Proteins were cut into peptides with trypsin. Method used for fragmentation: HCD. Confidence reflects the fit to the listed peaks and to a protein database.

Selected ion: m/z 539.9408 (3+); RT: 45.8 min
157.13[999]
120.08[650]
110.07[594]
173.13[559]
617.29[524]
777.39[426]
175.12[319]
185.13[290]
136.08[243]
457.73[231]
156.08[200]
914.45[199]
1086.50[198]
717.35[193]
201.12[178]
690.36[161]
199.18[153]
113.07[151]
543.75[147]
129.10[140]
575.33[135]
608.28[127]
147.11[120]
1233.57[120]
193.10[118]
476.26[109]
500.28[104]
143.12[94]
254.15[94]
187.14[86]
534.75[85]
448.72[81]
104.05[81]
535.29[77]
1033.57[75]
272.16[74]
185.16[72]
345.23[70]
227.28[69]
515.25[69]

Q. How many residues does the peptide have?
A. Residues: 15.

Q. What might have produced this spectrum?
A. ALSIFGDHSDVMAVR
Chance of being right: 0.99
Not ruled out: none in contention

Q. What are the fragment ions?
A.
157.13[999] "a2"
120.08[650] "imm. F"
110.07[594] "imm. H"
173.13[559] "int(LS-28)"
617.29[524] "y11^2+"
777.39[426] "y7"
175.12[319] "y1"
185.13[290] "b2"
136.08[243] "n/a"
457.73[231] "y8^2+"
156.08[200] "n/a"
914.45[199] "y8"
1086.50[198] "y10"
717.35[193] "y13^2+"
201.12[178] "int(LS)"
690.36[161] "y6"
199.18[153] "n/a"
113.07[151] "n/a"
543.75[147] "y10^2+"
129.10[140] "n/a"
575.33[135] "y5"
608.28[127] "y11-18^2+"
147.11[120] "n/a"
1233.57[120] "y11"
193.10[118] "n/a"
476.26[109] "y4"
500.28[104] "n/a"
143.12[94] "n/a"
254.15[94] "b3-18"
187.14[86] "n/a"
534.75[85] "y10-18^2+"
448.72[81] "y8-18^2+"
104.05[81] "imm. M"
535.29[77] "n/a"
1033.57[75] "n/a"
272.16[74] "b3"
185.16[72] "n/a"
345.23[70] "y3"
227.28[69] "n/a"
515.25[69] "y9^2+"

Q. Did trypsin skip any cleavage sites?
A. Missed sites: 0.

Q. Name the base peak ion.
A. Peak m/z 157.13 -> a2: the first 2 residues (AL), charge 1+, minus CO.

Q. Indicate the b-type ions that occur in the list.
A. b2 and b3.

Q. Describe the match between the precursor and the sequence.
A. We calculate m/z 539.9400, so the error is +1.5 ppm.